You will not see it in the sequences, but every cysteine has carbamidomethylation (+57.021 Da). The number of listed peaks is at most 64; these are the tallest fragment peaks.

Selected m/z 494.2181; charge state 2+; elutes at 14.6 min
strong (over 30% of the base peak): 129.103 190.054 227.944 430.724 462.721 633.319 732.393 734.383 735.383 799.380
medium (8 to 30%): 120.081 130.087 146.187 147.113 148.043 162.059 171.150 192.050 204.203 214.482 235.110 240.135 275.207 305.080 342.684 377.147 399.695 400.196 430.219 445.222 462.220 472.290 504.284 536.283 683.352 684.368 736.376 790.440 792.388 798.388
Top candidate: [Acetyl]-M[Oxidation]DFNM[Oxidation]KK
Conf.: 99%
Alternative assignments: n/a
Formula: C41H66N10O14S2
Bonds covered: 5 of 6
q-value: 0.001
Matched peaks:
| m/z | ion |
|---|---|
| 120.081 | imm F |
| 129.103 | y1-18 |
| 130.087 | y1-17 |
| 147.113 | y1 |
| 162.059 | a1 |
| 190.054 | b1 |
| 275.207 | y2 |
| 305.080 | b2 |
| 377.147 | DFN internal |
| 399.695 | y6(2+) |
| 462.220 | precursor-64(2+) |
| 472.290 | y4-64 |
| 536.283 | y4 |
| 683.352 | y5 |
| 734.383 | y6-64 |
| 798.388 | y6 |

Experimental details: Organisms in this study: Mus musculus and Heterocephalus glaber. Protease used: trypsin. Fragmentation: HCD; instrument: Orbitrap Exploris 480.